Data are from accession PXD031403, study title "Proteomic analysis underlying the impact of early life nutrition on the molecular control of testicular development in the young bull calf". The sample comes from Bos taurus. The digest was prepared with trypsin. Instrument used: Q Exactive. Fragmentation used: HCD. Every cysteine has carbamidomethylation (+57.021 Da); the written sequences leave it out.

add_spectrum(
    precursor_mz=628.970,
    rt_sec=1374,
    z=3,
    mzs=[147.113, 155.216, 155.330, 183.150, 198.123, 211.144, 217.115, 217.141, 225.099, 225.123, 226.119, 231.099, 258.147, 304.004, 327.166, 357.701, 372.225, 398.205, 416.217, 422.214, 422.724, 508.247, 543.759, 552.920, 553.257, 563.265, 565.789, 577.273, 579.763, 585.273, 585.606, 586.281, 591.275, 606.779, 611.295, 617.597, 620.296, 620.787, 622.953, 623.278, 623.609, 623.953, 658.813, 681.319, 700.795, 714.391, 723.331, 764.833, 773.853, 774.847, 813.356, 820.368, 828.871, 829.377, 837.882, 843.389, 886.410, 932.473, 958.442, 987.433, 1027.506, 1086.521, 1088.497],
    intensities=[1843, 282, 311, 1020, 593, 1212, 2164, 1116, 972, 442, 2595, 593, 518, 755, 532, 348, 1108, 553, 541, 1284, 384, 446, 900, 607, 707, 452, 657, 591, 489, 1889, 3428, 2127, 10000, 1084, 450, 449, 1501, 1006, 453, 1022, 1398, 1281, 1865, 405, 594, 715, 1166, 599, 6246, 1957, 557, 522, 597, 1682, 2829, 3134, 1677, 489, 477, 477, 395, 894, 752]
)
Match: LPQTETEGADEGREPQK (confidence 99%)
Molecular formula: C77H125N23O32
Theoretical neutral mass: 1883.8861 Da
Bonds covered: 10 of 16
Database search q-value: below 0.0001
Organism: Bos taurus
Neutral mass: 1883.888 Da
Residues the ladder does not order: T6-E7, G8-D10, G12-E14, P15-Q16
What each peak is: 147.11 y1+ | 372.23 y3+ | 714.39 y6+ | 357.70 y6++ | 422.21 y7++ | 1086.52 y10+ | 543.76 y10++ | 658.81 y12++ | 723.33 y13++ | 773.85 y14++ | 837.88 y15++ | 886.41 y16++ | 591.28 y16+++ | 211.14 b2+ | 258.15 y2-NH3+ | 828.87 y15-H2O++ | 829.38 y15-NH3++ | 183.15 a2+ | 327.17 internal-PQT